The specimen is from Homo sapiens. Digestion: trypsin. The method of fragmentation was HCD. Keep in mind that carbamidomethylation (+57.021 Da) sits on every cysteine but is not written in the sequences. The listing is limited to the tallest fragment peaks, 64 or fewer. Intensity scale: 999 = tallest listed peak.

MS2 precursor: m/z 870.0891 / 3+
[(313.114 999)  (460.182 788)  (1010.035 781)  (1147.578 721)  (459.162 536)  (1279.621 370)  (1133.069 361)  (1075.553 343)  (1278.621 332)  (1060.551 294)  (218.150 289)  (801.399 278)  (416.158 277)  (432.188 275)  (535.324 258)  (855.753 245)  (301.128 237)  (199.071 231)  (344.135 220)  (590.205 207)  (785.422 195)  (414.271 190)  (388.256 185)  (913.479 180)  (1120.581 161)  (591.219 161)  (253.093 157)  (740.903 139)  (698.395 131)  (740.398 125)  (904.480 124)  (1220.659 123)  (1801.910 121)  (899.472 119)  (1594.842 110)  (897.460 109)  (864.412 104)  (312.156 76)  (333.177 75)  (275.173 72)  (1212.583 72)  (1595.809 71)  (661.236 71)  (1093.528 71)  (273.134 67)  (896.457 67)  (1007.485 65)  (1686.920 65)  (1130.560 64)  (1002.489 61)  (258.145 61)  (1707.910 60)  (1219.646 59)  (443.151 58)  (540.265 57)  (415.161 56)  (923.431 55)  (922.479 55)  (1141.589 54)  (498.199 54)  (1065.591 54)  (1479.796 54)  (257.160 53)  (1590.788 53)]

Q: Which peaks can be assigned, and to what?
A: 218.15 -> y2 +AK; 333.18 -> y3 +D; 1007.49 -> y8; 1120.58 -> y9 +L; 1219.65 -> y10 +V; 1479.80 -> y12 +FL; 740.40 -> y12++; 1594.84 -> y13 +D; 1707.91 -> y14 +I; 1010.04 -> y17++ +PDV; 1075.55 -> y18++ +M; 1133.07 -> y19++ +D; 344.14 -> b2 +[Carbamyl]-YH; 459.16 -> b3 +D; 590.21 -> b4 +M; 801.40 -> b13++; 864.41 -> parent-NH3+++; 312.16 -> int. PDV; 540.27 -> int. PDVID; 740.90 -> y12++ 13C

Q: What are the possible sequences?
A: [Carbamyl]-YHDMPDVIDFLVLRQQFDDAK
ID confidence: 0.99